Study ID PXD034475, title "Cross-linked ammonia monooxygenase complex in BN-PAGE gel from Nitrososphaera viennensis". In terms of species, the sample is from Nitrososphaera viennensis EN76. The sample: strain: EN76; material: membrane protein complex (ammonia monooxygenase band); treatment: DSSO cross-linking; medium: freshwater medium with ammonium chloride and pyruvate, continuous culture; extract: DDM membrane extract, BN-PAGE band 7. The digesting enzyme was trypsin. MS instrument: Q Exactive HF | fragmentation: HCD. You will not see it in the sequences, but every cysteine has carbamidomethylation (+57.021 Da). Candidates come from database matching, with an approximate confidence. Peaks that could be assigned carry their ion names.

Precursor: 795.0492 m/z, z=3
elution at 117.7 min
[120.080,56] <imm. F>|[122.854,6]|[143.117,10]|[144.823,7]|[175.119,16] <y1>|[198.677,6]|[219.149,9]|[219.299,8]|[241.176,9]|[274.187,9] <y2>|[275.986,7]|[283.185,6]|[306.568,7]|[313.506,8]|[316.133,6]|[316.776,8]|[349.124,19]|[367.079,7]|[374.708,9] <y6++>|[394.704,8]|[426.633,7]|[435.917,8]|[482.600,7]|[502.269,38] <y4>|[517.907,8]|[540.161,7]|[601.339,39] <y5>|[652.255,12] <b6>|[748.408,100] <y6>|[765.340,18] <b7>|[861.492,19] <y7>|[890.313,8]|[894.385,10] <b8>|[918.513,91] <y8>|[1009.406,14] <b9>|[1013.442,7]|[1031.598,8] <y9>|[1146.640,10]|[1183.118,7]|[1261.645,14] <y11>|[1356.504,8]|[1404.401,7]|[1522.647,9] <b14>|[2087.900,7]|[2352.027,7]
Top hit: DSFSSQIEDIDDIGIFVNNVR
Confidence in the match: secure
Also possible: none close
Modifications: none
Molecular formula: C103H159N27O38
Monoisotopic mass: 2382.1339 Da
Precursor error: -3.4 ppm
Matched intensity: 67%
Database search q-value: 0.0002